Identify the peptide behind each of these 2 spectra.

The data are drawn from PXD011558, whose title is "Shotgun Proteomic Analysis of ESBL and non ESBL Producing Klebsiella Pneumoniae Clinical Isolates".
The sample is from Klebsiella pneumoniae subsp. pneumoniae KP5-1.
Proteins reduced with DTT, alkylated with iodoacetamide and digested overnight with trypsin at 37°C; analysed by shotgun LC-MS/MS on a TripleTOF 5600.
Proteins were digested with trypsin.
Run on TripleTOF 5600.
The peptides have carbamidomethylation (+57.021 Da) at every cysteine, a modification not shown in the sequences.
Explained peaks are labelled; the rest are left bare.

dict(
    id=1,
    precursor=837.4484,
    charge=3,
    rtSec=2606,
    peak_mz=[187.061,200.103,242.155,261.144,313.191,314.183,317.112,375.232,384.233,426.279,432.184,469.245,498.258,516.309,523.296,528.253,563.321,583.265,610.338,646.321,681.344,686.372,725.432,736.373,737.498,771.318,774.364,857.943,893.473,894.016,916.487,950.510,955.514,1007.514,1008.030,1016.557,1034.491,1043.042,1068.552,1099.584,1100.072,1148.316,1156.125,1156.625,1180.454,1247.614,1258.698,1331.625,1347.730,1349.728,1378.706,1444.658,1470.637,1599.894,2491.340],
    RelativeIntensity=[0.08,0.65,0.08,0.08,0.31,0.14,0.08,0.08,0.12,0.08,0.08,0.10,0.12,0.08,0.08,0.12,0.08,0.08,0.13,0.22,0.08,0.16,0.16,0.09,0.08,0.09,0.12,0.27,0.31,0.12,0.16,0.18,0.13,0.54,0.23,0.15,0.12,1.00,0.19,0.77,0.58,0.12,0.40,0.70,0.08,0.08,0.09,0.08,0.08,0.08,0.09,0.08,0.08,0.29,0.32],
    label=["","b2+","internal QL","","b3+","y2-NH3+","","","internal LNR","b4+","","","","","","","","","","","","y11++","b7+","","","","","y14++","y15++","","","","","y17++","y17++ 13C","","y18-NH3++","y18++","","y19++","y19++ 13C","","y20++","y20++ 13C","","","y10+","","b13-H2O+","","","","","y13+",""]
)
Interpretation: AQLLADLADLDLLSEEELLNRR, high
Formula: C108H184N30O38 | Calculated mass: 2509.3388 Da | Bonds covered: 9 of 21 | From protein: Acetyl-coenzyme A carboxylase carboxyl transferase subunit alpha (accA, A6T4Y7) | Organism: Klebsiella pneumoniae

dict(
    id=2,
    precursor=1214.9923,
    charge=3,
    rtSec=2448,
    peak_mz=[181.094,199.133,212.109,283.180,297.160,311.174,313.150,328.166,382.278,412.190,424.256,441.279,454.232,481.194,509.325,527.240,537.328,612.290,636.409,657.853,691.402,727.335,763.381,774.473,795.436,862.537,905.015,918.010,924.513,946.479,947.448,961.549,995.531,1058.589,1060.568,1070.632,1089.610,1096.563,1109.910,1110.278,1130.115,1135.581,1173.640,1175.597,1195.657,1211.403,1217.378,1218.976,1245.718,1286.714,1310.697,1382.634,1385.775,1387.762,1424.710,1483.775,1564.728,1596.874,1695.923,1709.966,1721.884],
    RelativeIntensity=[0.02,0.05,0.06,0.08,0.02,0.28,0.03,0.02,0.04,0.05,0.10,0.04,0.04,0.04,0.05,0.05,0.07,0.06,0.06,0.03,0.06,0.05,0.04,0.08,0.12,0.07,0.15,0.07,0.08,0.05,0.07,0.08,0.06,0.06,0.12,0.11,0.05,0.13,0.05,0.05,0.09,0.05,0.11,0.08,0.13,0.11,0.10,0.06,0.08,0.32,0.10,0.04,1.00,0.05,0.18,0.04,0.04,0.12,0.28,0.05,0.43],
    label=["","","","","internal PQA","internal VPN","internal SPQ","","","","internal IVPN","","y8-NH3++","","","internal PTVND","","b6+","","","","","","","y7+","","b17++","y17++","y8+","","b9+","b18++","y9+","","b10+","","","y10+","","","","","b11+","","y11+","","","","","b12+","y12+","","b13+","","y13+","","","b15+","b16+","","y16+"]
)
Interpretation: DISPQAPTHILIVPNVLIPTVNDVTAEHELALGR, very high
Formula: C163H268N44O50 | Calculated mass: 3641.9781 Da | Bonds covered: 17 of 33 | From protein: Purine nucleoside phosphoramidase (hinT, A0AAW8AD48) | Organism: Klebsiella pneumoniae